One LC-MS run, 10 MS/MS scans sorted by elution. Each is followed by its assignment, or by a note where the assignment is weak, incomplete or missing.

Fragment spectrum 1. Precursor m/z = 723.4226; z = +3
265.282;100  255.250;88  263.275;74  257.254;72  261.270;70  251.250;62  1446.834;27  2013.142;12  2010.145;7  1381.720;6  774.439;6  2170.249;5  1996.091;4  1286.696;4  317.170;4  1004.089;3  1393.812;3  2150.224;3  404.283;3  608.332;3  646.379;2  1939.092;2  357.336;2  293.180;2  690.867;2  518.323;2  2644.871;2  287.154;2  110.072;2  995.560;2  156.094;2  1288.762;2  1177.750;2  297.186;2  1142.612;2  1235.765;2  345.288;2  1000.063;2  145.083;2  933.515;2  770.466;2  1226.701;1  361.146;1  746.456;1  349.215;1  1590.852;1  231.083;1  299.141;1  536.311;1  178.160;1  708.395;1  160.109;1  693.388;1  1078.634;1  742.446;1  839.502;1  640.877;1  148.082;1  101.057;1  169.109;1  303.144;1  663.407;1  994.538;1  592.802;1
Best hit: unknown

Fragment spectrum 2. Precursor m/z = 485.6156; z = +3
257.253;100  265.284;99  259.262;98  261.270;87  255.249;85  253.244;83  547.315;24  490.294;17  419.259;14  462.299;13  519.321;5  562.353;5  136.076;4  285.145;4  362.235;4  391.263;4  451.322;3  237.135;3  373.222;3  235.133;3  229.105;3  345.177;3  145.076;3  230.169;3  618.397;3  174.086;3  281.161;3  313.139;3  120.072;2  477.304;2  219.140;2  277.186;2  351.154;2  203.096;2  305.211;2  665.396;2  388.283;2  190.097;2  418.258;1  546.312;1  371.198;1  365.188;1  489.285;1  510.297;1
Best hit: unidentified

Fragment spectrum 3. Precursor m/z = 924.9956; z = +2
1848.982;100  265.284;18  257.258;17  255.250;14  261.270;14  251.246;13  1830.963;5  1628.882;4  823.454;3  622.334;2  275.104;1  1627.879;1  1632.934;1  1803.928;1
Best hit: none found

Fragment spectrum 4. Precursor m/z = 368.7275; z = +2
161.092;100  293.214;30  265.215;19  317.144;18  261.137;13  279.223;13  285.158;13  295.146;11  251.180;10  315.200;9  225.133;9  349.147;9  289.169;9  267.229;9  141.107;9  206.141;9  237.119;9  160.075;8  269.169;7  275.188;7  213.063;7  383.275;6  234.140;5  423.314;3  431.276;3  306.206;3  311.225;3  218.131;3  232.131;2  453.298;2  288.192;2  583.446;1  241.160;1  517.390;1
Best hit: no peptide assigned

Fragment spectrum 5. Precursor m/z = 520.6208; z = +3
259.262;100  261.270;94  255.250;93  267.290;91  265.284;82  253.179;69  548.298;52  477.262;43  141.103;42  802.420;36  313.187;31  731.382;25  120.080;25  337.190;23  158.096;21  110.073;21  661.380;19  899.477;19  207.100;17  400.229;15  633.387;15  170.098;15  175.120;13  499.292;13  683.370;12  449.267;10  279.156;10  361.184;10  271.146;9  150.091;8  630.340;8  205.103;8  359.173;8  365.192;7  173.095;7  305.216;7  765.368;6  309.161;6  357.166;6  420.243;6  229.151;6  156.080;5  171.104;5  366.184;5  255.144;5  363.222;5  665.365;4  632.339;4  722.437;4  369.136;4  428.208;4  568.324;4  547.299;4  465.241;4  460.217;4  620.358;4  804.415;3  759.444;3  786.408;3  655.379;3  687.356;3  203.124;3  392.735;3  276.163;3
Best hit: [TMTpro]-DGALPATMVQPR (0.99)
Formula: C61[13C]7H115N17[15N]2O20S | Bond coverage: 10 of 11
Peak assignments:
175.120,y(1)
255.144,y(2)-NH3
305.216,cleaved tag
359.173,int(MVQ)
400.229,y(3)
420.243,b(1)
449.267,a(2)
477.262,b(2)
499.292,y(4)
548.298,b(3)
630.340,y(5)
633.387,a(4)
661.380,b(4)
731.382,y(6)
802.420,y(7)
899.477,y(8)

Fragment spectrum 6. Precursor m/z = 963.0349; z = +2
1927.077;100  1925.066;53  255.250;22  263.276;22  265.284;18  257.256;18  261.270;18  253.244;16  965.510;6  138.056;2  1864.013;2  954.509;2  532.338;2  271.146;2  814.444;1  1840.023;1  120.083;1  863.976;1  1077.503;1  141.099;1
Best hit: [TMTpro]-INPADGSC[Carbamidomethyl]LLEK[TMTpro] (0.50); or something unlisted (0.50)
Peak assignments:
532.338,b(2)
954.509,prec-NH3++
1925.066,prec

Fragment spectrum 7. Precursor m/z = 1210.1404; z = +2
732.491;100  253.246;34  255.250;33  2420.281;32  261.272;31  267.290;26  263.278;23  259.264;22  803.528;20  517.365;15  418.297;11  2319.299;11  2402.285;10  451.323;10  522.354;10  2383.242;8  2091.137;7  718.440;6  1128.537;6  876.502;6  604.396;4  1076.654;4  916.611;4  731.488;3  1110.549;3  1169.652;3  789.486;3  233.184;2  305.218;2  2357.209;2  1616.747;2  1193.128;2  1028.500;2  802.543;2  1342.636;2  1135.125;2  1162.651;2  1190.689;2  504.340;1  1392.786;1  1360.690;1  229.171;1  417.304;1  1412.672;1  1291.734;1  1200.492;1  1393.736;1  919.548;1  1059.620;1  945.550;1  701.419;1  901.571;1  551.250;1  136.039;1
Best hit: no confident match

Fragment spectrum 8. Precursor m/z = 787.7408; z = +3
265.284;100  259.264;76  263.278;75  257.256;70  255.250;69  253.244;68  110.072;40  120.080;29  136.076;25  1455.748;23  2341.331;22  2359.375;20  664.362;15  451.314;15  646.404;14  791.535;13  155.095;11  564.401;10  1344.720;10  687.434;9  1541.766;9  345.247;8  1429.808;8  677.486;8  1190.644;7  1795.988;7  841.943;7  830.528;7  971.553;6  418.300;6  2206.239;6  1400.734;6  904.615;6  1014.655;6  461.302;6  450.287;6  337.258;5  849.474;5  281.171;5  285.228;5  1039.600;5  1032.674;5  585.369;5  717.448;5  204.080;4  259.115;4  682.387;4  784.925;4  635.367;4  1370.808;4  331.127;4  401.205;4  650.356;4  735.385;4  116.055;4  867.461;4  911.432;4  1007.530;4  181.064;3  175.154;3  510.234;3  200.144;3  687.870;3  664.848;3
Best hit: not identified
Some peaks fit a peptide that may have been co-isolated: [TMTpro]-LVEALC[Carbamidomethyl]AEHQINLIK[TMTpro], charge 3, m/z 787.13; its peaks: y(2) 564.401, y(3) 677.486, b(4) 717.448, y(4) 791.535, b(5) 830.528, y(5) 904.615, y(6) 1032.674, b(8) 1190.644

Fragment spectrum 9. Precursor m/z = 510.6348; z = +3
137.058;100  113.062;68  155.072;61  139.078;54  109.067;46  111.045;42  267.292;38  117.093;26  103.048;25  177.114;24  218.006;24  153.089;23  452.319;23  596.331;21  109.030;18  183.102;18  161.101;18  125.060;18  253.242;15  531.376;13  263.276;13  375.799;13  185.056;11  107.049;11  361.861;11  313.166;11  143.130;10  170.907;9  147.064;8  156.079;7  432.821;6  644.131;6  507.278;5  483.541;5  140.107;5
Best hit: none found

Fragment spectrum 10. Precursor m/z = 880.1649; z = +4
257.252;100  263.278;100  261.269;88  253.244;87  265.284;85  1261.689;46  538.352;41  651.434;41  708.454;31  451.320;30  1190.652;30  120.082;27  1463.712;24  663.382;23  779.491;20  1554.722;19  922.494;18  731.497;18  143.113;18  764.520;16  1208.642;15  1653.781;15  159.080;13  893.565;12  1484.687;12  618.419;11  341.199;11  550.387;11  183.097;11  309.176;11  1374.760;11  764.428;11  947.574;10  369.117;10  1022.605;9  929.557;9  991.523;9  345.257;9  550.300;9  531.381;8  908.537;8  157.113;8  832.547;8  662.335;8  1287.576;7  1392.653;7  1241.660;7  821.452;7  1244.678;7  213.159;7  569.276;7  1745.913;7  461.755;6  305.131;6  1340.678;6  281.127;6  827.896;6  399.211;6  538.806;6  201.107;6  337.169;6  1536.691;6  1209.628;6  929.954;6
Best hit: unidentified

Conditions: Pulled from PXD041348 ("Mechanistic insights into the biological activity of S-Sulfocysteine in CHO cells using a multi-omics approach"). The biological material was derived from Cricetulus griseus. Recorded for this sample: run type: fraction series; strain: CHO-K1 GS; material: cells; extract: tryptic peptides, high pH reversed-phase fraction; fraction: fraction 3. Proteolytic enzyme: trypsin. The instrument in this experiment was timsTOF Pro.